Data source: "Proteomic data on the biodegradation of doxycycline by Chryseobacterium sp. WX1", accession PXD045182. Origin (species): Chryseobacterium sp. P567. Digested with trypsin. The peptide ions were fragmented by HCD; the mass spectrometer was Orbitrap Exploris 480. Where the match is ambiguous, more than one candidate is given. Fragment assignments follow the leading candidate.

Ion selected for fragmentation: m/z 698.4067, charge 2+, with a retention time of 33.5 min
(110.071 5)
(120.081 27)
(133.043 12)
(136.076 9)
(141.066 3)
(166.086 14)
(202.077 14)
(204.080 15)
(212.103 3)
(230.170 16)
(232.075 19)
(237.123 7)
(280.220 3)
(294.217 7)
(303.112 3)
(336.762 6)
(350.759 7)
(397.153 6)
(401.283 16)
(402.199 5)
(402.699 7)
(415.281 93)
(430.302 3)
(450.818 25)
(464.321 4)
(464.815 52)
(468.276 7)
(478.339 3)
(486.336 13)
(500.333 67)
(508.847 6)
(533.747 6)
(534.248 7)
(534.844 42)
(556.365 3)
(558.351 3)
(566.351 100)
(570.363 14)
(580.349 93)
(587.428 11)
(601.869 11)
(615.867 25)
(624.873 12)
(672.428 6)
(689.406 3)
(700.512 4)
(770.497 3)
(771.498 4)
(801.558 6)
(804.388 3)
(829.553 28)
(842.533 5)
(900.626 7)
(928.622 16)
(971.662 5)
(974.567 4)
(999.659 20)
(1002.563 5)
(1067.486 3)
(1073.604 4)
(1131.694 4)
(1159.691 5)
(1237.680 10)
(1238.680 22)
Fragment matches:
m/z 580.349: b6++
m/z 500.333: b5++
m/z 464.815: b4++
m/z 829.553: b3
m/z 120.081: imm(F)
m/z 615.867: b7++
m/z 999.659: b5
m/z 230.170: cleaved tag
m/z 928.622: b4
m/z 166.086: y1
m/z 133.043: imm(C(cam))
m/z 587.428: b1
m/z 900.626: a4
m/z 237.123: y2
m/z 801.558: a3
m/z 397.153: y3
m/z 971.662: a5
m/z 1159.691: b6
m/z 1131.694: a6
m/z 700.512: b2
m/z 303.112: internal AC[Carbamidomethyl]A
m/z 689.406: prec-H2O++
Assignment: [TMT6plex]-K[TMT6plex]LEVAC[Carbamidomethyl]AF
ID confidence: confident
Formula: C58[13C]8H108N12[15N]2O16S | Mass error: -0.6 ppm | Matched intensity: 44% | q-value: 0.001 | Precursor neutral mass: 1394.799 Da | Specificity: one end was not made by the enzyme